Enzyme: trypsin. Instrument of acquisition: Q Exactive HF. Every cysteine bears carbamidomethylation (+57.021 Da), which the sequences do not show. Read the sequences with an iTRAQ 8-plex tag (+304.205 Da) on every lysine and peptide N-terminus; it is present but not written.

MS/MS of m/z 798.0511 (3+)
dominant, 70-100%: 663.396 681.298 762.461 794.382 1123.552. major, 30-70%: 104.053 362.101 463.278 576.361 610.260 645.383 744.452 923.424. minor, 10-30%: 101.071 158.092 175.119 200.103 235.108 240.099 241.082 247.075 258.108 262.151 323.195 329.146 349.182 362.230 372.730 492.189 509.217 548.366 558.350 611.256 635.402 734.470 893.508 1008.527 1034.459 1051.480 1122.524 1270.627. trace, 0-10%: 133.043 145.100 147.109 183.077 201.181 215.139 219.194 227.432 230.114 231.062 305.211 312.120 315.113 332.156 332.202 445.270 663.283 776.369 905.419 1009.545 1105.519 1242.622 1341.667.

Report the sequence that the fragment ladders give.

Taking the precursor at m/z 798.0511 with its charge of 3+, we get a neutral mass of 2391.131 Da.

y series, read from the C-terminus, starting from water plus a proton (19.018):
y1 175.119: +156.101 = R
y2 262.151: +87.032 = S
y3 349.182: +87.031 = S
y4 509.217: +160.035 = C(+57.02)
y5 610.260: +101.043 = T
y6 681.298: +71.038 = A
y7 794.382: +113.084 = L/I
y8 923.424: +129.042 = E
y9 1051.480: +128.056 = Q
y10 1122.524: +71.044 = A
Spacing between the final y ion and MH+: 1269.61 = a gap that this step does not resolve

b series, N-terminal residue first, counted from a proton (1.007):
b1 362.230: +361.223 = G with the terminal +304.21
b2 463.278: +101.048 = T
b3 576.361: +113.083 = L/I
b4 663.396: +87.035 = S
b5 762.461: +99.065 = V
b6 893.508: +131.047 = M
b7 1008.527: +115.019 = D
b8 1123.552: +115.025 = D
b9 1270.627: +147.075 = F
b10 1341.667: +71.040 = A

Answer: the peptide is GTLSVMDDFAQEIATCSSR, with calculated mass 2391.135 Da. The masses do not tell L from I, so that choice is not read from the ladders.

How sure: 99%
What each peak is:
  1123.55 b8
  681.30 y6
  762.46 b5
  794.38 y7
  663.40 b4
  645.38 b4-18
  610.26 y5
  923.42 y8
  104.05 immonium M
  576.36 b3
  744.45 b5-18
  463.28 b2
  362.10 MDD internal
  175.12 y1
  1051.48 y9
  101.07 immonium Q
  509.22 y4
  362.23 b1
  258.11 QE internal
  200.10 AQ internal
  1122.52 y10
  349.18 y3
  1008.53 b7
  893.51 b6
  1270.63 b9
  1034.46 y9-17
  247.08 MD internal
  158.09 y1-17
  262.15 y2
  492.19 y4-17
  240.10 QE-18 internal
  329.15 AQE internal
  734.47 a5
  558.35 b3-18
  548.37 a3
  635.40 a4
  133.04 immonium C(cam)
  1341.67 b10
  445.27 b2-18
  230.11 QE-28 internal
  332.16 y3-17
  215.14 TL internal
  905.42 y8-18
  305.21 cleaved tag
  663.28 y6-18
  231.06 DD internal
  776.37 y7-18